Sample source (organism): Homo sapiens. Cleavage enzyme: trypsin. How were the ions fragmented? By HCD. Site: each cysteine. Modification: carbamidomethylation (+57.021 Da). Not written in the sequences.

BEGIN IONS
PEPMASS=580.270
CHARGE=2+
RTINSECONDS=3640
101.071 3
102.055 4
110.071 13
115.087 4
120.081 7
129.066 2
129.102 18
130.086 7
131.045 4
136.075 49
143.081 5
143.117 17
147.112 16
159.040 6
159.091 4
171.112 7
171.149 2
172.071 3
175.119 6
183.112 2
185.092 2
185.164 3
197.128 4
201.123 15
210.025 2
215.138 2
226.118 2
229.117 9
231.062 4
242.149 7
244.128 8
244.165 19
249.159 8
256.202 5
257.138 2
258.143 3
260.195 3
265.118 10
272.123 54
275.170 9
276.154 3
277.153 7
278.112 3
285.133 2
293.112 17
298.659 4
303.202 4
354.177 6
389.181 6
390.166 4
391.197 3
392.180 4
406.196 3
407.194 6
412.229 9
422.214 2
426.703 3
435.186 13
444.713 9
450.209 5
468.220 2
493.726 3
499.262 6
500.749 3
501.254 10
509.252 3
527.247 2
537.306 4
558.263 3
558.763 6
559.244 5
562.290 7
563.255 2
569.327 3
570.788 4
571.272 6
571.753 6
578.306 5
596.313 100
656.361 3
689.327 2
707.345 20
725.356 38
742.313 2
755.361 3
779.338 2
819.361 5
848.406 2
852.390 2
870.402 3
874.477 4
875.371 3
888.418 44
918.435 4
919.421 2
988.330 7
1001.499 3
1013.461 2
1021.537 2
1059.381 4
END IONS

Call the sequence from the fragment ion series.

The neutral mass of the precursor (m/z 580.270, 2+) is 1158.525 Da.

From the C-terminus, the y series, with water plus one proton (19.018) as its origin:
y1 147.112: +128.094 = K
y? 275.170: +128.058 = perhaps Q, or A + G (order unknown)
y? 412.229: +137.059 = H
y? 499.262: +87.033 = S
y? 596.313: +97.051 = P
y? 725.356: +129.043 = E
y? 888.418: +163.062 = Y
y? 1001.499: +113.081 = L/I
MH+ - last y ion: 158.03 = D with the terminal +43.01

Beginning at a proton (1.007), read the b ions from the N-terminus:
b1 159.040: +158.033 = D with the terminal +43.01
b2 272.123: +113.083 = L/I
b3 435.186: +163.063 = Y

These singly charged ions give only part of the sequence: [Carbamyl]-DLYEPSH{128.058}K. Read L as L or I.

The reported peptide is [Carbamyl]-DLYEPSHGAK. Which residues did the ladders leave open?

GA weighs 128.059, for the gap of 128.058.
The whole peptide comes to 1158.531 Da, against 1158.525 measured.

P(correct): 99%
Identified fragments: 101.071 int(GA-28); 102.055 imm E; 110.071 imm H; 129.066 int(GA); 129.102 y1-18; 130.086 y1-17; 131.045 a1; 136.075 imm Y; 147.112 y1; 159.040 b1; 185.092 int(PS); 201.123 y2-17; 244.128 a2; 249.159 int(LY-28); 258.143 y3-17; 265.118 int(YE-28); 272.123 b2; 275.170 y3; 277.153 int(LY); 293.112 int(YE); 298.659 y6^2+; 354.177 y7-18^2+; 390.166 int(YEP); 406.196 int(LYE); 407.194 a3; 412.229 y4; 435.186 b3; 444.713 y8^2+; 450.209 int(PSHGA); 499.262 y5; 501.254 y9^2+; 571.753 parent-17^2+; 578.306 y6-18; 596.313 y6; 707.345 y7-18; 725.356 y7; 870.402 y8-18; 888.418 y8; 1001.499 y9